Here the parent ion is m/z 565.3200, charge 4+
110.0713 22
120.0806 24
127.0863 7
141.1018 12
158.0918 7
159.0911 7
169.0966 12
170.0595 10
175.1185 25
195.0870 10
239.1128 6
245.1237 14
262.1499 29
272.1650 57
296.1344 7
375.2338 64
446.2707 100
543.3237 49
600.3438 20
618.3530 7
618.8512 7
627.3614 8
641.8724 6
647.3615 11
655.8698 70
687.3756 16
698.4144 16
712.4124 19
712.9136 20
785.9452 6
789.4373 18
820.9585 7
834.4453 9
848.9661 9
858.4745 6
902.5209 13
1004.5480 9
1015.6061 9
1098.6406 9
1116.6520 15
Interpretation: AGATRVYAILTHGIFSGPAISR, very likely, 90%
Calculated mass: 2257.2331 Da
Mass error: +7.9 ppm
Cleavages seen: 9 of 21
Measured neutral mass: 2257.251 Da
What each peak is:
110.0713 22 imm H
120.0806 24 imm F
127.0863 7 ?
141.1018 12 int PA-28
158.0918 7 y1-17
159.0911 7 ?
169.0966 12 int PA
170.0595 10 ?
175.1185 25 y1
195.0870 10 int HG
239.1128 6 int TH
245.1237 14 y2-17
262.1499 29 y2
272.1650 57 y5(2+)
296.1344 7 int THG
375.2338 64 y3
446.2707 100 y4
543.3237 49 y5
600.3438 20 y6
618.3530 7 ?
618.8512 7 ?
627.3614 8 ?
641.8724 6 ?
647.3615 11 ?
655.8698 70 ?
687.3756 16 y7
698.4144 16 ?
712.4124 19 ?
712.9136 20 ?
785.9452 6 ?
789.4373 18 ?
820.9585 7 ?
834.4453 9 y8
848.9661 9 ?
858.4745 6 ?
902.5209 13 ?
1004.5480 9 y10
1015.6061 9 ?
1098.6406 9 ?
1116.6520 15 ?

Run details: This one is from Homo sapiens. Fragmented using HCD.